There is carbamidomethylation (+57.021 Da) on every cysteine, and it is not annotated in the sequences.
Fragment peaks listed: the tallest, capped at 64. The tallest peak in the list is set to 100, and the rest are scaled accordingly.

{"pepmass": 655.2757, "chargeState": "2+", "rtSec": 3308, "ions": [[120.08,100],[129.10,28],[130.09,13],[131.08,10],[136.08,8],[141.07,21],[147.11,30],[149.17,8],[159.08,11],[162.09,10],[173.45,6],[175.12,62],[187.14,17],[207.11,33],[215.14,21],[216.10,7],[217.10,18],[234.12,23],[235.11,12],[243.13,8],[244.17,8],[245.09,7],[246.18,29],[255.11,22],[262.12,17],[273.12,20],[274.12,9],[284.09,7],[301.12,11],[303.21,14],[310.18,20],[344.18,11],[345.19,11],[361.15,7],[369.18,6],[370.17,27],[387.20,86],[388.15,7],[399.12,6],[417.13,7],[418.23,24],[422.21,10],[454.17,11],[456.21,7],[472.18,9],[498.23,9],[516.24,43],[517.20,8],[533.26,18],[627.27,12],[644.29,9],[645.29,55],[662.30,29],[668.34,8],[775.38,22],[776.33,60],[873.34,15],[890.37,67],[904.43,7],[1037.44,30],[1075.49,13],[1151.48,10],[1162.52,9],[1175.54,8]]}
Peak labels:
| m/z | ion |
|---|---|
| 120.08 | immonium F |
| 131.08 | a2 |
| 141.07 | b2-H2O |
| 159.08 | b2 |
| 175.12 | y1 |
| 216.10 | int. TN |
| 234.12 | int. NF-CO |
| 255.11 | b3-H2O |
| 262.12 | int. NF |
| 273.12 | b3 |
| 370.17 | y3-NH3 |
| 387.20 | y3 |
| 498.23 | y4-H2O |
| 516.24 | y4 |
| 517.20 | b5-NH3 |
| 627.27 | y5-H2O |
| 645.29 | y5 |
| 776.33 | y6 |
| 873.34 | y7-NH3 |
| 890.37 | y7 |
| 1037.44 | y8 |
| 1151.48 | y9 |
Suggested sequence: GTNFNMEEPDR
Posterior probability: 99%
Not ruled out: -
Calculated mass: 1308.5405 Da; Bonds covered: 8 of 10; From protein: Organic solvent tolerance-like N-terminal domain-containing protein (HMPREF0397_0632, D5RBP7); Position in protein: 595-605; Neutral mass: 1308.537 Da; Order taken from the database: G1-T2, P9-D10

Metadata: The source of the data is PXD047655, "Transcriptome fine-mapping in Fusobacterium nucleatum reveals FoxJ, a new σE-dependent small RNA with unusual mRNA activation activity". The sample is from Fusobacterium nucleatum subsp. nucleatum ATCC 23726. Sample details: strain: ATCC 23726; material: cells; genome: NZ_CP028109.1. Protein digestion was performed with trypsin. How were the spectra acquired? On Orbitrap Fusion, using HCD.